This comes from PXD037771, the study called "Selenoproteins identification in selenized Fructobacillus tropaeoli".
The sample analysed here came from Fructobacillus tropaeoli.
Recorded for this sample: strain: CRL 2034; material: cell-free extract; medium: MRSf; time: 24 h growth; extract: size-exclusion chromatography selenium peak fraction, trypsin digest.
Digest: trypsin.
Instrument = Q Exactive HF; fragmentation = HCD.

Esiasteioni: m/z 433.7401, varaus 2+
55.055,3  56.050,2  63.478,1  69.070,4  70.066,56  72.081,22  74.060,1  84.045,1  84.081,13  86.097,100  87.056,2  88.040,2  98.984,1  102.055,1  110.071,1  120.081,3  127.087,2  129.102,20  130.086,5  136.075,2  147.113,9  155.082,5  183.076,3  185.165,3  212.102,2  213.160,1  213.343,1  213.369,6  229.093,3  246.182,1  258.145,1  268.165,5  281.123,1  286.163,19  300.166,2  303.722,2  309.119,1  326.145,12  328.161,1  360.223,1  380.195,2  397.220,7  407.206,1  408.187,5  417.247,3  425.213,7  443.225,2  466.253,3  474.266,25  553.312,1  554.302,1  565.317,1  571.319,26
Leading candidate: (-17.03)-QAIPGGNVK
Assignment confidence: almost certain
Other contenders: none found
Mods: cyclisation to pyroglutamate on the N-terminus
Calculated mass: 865.4658 Da
Precursor mass error: -0.1 ppm
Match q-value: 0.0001
Order not shown by the fragments: Q1-A2
Annotation: 147.113 -> y1+ +K | 246.182 -> y2+ +V | 360.223 -> y3+ +N | 417.247 -> y4+ +G | 474.266 -> y5+ +G | 571.319 -> y6+ +P | 286.163 -> y6++ | 183.076 -> b2+ +(-17.03)-QA | 129.102 -> y1-H2O+ | 130.086 -> y1-NH3+ | 84.045 -> a1+ | 155.082 -> a2+ | 268.165 -> a3+ | 212.102 -> internal PGG | 229.093 -> internal GGN | 326.145 -> internal PGGN | 328.161 -> internal GGNV | 425.213 -> internal PGGNV | 70.066 -> imm(P) | 72.081 -> imm(V) | 84.081 -> imm(K-NH3) | 86.097 -> imm(L/I) | 87.056 -> imm(N)